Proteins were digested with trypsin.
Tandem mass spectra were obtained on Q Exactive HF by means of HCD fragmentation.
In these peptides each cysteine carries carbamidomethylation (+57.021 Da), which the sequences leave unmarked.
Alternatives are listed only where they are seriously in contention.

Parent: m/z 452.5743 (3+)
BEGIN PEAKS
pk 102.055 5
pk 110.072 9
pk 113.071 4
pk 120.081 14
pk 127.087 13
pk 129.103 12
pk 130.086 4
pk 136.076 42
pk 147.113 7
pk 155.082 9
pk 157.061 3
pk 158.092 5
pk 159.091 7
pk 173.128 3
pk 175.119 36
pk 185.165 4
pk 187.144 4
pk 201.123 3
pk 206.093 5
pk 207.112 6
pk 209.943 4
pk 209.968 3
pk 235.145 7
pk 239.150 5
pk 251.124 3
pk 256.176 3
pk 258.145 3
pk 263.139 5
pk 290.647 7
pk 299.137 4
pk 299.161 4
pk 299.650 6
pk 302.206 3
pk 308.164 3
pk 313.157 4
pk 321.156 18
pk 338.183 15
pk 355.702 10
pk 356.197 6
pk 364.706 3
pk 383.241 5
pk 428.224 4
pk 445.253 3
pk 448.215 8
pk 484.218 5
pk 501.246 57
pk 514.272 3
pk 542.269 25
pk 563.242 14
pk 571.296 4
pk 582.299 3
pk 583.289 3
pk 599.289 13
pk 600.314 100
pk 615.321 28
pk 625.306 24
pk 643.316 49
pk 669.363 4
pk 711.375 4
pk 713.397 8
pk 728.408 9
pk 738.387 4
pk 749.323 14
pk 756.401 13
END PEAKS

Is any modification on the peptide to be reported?
Negative.

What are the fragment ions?
120.081 (b(2)-NH3²⁺), 136.076 (imm(Y)), 158.092 (y(1)-NH3), 175.119 (y(1)), 235.145 (VY-CO internal), 239.150 (b(2)-NH3), 251.124 (y(3)²⁺), 256.176 (b(2)), 263.139 (VY internal), 313.157 (b(6)-H2O²⁺), 321.156 (y(2)-NH3), 338.183 (y(2)), 428.224 (b(4)), 484.218 (y(3)-NH3), 501.246 (y(3)), 514.272 (a(5)), 542.269 (b(5)), 582.299 (b(10)-H2O²⁺), 583.289 (y(4)-NH3), 600.314 (y(4)), 615.321 (a(6)), 625.306 (b(6)-H2O), 643.316 (b(6)), 713.397 (y(5)), 728.408 (a(7)), 738.387 (b(7)-H2O), 756.401 (b(7))

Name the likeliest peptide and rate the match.
VRDGNTLVYYR
Match confidence: 0.99
Could also be: none in contention

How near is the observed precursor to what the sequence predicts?
The calculated m/z equals 452.5737; accordingly, the error equals +1.3 ppm.

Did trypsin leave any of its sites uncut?
Missed cleavages: 1; C-terminal to R2.

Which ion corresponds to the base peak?
m/z 600.314 is assigned as y(4), that is, the last 4 residues (VYYR), charge 1+.

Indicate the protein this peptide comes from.
Complement component C9 (C9, A0A384C7Q7, Ursus maritimus), residues 184 to 194.